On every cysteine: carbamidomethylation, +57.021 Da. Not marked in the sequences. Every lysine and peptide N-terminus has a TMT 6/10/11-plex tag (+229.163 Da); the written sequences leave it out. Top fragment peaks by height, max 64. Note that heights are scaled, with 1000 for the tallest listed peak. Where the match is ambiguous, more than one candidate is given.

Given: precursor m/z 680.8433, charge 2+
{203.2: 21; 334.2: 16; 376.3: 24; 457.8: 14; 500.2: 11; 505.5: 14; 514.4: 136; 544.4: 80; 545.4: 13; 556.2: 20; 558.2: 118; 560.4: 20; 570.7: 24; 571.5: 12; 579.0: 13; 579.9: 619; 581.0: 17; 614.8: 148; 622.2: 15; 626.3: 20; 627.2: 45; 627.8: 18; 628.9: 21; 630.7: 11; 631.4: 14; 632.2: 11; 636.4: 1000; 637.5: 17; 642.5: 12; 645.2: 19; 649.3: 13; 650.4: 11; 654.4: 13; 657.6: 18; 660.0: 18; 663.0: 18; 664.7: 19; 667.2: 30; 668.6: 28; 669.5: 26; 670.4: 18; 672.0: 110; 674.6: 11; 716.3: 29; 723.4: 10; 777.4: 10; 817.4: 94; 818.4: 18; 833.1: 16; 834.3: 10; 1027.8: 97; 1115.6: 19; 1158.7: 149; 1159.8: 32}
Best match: GPDGCTPLMLA
Confidence in the match: 99%
Modifications: only the fixed ones | Elemental formula: C55[13C]4H98N13[15N]O18S2 | Calculated monoisotopic mass: 1359.6729 Da | Precursor error: -0.7 ppm | Protein: Neurogenic locus notch homolog protein 2 (NOTCH2, Q04721) | Residues: 1825-1835 | Measured neutral mass: 1359.672 Da
Peak assignments: 203.2 = y2 | 544.4 = y5 | 545.4 = y5 isotope | 556.2 = b4 | 627.2 = y6-H2O | 672.0 = prec-H2O++ | 716.3 = b5 | 817.4 = b6 | 818.4 = b6 isotope | 1027.8 = b8 | 1158.7 = b9 | 1159.8 = b9 isotope

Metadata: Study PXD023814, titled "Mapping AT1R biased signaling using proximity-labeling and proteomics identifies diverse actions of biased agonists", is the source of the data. Material from Homo sapiens was analysed. Doxycycline-induced AT1R-APEX cells, biotin-phenol/H2O2 labeling, TCA precipitation, streptavidin enrichment, LysC/trypsin on-bead digestion, SL-TMT labeling and pooling, Sep-Pak C18; Orbitrap Fusion / Fusion Lumos LC-MS/MS. Peptides were generated by digestion with trypsin. For these spectra the fragmentation method was CID. Fragment tolerance: 0.5 m/z.